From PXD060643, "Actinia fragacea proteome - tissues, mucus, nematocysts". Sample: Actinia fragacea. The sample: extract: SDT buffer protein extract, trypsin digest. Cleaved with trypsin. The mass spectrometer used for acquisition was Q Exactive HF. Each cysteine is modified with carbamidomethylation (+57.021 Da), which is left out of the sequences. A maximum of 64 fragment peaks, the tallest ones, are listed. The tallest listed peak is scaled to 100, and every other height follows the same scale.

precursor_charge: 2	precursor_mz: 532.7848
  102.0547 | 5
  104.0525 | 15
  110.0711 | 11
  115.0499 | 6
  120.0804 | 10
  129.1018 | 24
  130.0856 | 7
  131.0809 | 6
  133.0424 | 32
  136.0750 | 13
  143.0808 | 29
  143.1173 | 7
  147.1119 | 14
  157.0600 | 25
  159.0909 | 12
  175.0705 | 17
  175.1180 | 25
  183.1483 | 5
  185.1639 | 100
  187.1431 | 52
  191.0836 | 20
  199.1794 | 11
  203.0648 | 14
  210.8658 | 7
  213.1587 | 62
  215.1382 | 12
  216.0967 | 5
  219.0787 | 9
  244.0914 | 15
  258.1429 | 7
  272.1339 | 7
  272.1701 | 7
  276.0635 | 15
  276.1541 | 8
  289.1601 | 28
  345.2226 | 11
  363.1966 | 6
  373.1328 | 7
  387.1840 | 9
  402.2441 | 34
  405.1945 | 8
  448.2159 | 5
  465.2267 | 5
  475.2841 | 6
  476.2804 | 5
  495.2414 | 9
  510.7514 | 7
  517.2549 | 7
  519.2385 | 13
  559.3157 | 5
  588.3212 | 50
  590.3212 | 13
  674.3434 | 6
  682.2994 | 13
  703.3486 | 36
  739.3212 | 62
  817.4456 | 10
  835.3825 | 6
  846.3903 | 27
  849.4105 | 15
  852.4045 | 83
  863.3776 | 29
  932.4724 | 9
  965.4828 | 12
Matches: {"VLLGYNEEK": "99%"}
Formula: C48H77N11O16
Precursor error: +0.1 ppm
Share of listed intensity explained: 40%
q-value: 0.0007
Cleavage: one end was not made by the enzyme
Marked peaks: 185.1639 a2, 852.4045 y7, 213.1587 b2, 739.3212 y6, 129.1018 y1-H2O, 147.1119 y1, 682.2994 y5, 519.2385 y4, 136.0750 immonium Y, 965.4828 y8, 387.1840 y3-H2O, 276.1541 y2, 405.1945 y3, 258.1429 y2-H2O, 373.1328 int NEE, 130.0856 y1-NH3, 835.3825 y7-NH3, 102.0547 immonium E, 448.2159 int LGYN